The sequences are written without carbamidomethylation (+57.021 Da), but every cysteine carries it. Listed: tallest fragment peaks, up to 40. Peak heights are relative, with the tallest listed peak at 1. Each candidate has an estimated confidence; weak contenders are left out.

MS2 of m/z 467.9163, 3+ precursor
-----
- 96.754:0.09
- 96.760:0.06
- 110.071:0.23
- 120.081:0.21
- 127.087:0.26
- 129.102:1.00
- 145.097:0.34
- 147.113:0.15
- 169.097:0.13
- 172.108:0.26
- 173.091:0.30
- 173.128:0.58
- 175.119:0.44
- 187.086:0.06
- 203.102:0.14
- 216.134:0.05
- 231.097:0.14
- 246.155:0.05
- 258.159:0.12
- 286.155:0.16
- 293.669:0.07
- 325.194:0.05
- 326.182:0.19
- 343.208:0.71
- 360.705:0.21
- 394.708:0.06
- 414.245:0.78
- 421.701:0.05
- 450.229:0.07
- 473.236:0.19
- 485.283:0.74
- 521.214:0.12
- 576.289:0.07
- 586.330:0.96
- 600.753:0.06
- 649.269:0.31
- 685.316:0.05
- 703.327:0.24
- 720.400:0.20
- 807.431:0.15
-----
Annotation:
175.119  y1 +R
246.155  y2 +A
343.208  y3 +P
172.108  y3^2
414.245  y4 +A
485.283  y5 +A
586.330  y6 +T
293.669  y6^2
231.097  b2 +TE
703.327  b7
326.182  y3-NH3
685.316  b7-H2O
450.229  b9-H2O^2
203.102  a2
145.097  int. TA-CO
169.097  int. AP
173.091  int. TA
216.134  int. KS
Possible identities:
1. TEKSEAGITAAPAR (0.99)
Matched intensity: 56%
Source protein: AP complex subunit sigma (TRIADDRAFT_30652, B3S7S0)
Protein positions: 148-161

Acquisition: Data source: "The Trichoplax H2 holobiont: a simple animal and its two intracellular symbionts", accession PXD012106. Sampled organism(s): Trichoplax sp. H2. Conditions of this sample: material: whole animals. The protein sample was treated with trypsin for digestion. Recorded with HCD fragmentation (instrument: Q Exactive).